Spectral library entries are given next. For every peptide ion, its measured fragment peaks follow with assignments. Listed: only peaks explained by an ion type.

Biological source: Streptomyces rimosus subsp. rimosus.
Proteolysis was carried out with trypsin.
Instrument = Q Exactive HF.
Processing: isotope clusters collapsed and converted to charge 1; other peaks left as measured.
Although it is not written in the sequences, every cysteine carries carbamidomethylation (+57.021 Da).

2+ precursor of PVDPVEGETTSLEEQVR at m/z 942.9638
169.134=42 (a2)
175.119=16 (y1)
185.093=3 (int(DP-28))
197.129=21 (b2)
213.088=6 (int(DP))
229.119=2 (int(VE))
274.189=3 (y2)
284.161=4 (a3)
312.156=67 (b3)
326.172=12 (int(PVE))
402.246=4 (y3)
409.211=6 (b4)
441.199=9 (int(DPVE))
480.285=5 (a5)
508.281=7 (b5)
512.237=4 (int(PVEGE))
531.293=8 (y4)
609.330=2 (a6)
613.289=2 (int(PVEGET))
637.321=8 (b6)
660.331=7 (y5)
694.338=3 (b7)
773.421=6 (y6)
778.386=5 (y14-18(2+))
823.384=2 (b8)
844.916=2 (y15(2+))
860.450=15 (y7)
961.501=15 (y8)
1062.548=34 (y9)
1191.587=15 (y10)
1230.607=5 (y11-18)
1248.611=71 (y11)
1359.645=8 (y12-18)
1377.655=60 (y12)
1476.727=12 (y13)
1555.765=4 (y14-18)
1573.776=100 (y14)
1670.805=2 (y15-18)
1688.810=12 (y15)
1787.868=2 (y16)
Confidence: confident

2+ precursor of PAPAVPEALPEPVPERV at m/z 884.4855
141.103=6 (a2)
169.098=28 (b2)
240.136=2 (int(APA))
266.151=3 (b3)
268.166=20 (int(PAV))
298.140=5 (int(PEA))
309.193=2 (a4)
337.189=24 (b4)
365.220=1 (int(PAVP))
408.262=8 (a5)
411.225=4 (int(PEAL))
436.257=12 (b5)
500.284=3 (y4)
696.407=7 (y6)
922.501=23 (y8)
1035.587=4 (y9)
1106.623=6 (y10)
1332.720=100 (y12)
1431.787=5 (y13)
1502.830=2 (y14)
1599.871=6 (y15)
Confidence: confident

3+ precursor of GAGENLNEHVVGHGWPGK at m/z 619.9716
129.066=29 (b2)
129.103=17 (y1-18)
130.087=11 (y1-17)
147.113=19 (y1)
159.091=5 (Imm-W)
186.088=14 (b3)
186.124=6 (y2-18)
204.135=19 (y2)
283.176=6 (y3-18)
301.116=9 (int(GEN))
301.188=100 (y3)
438.191=5 (int(GHGW))
480.224=5 (int(NEHV))
487.267=7 (y4)
544.291=8 (y5)
738.371=20 (y7)
772.388=18 (y14(2+))
837.437=20 (y8)
1073.567=8 (y10)
1316.655=24 (y12)
1711.837=6 (y16-18)
1729.845=23 (y16)
Confidence: confident

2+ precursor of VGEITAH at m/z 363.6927
72.082=100 (Imm-V)
74.061=2 (Imm-T)
84.045=2 (Imm-E-18)
86.097=44 (Imm-L/I)
102.056=5 (Imm-E)
110.072=13 (Imm-H)
129.103=6 (a2)
156.077=39 (y1)
157.098=10 (b2)
173.093=1 (int(TA))
187.072=3 (int(GE))
197.129=2 (int(IT-18))
209.104=2 (y2-18)
215.139=2 (int(IT))
227.114=14 (y2)
286.140=2 (b3)
300.154=2 (int(GEI))
310.150=1 (y3-18)
328.162=12 (y3)
441.247=4 (y4)
570.290=2 (y5)
609.297=2 (y6-18)
627.310=12 (y6)
Confidence: confident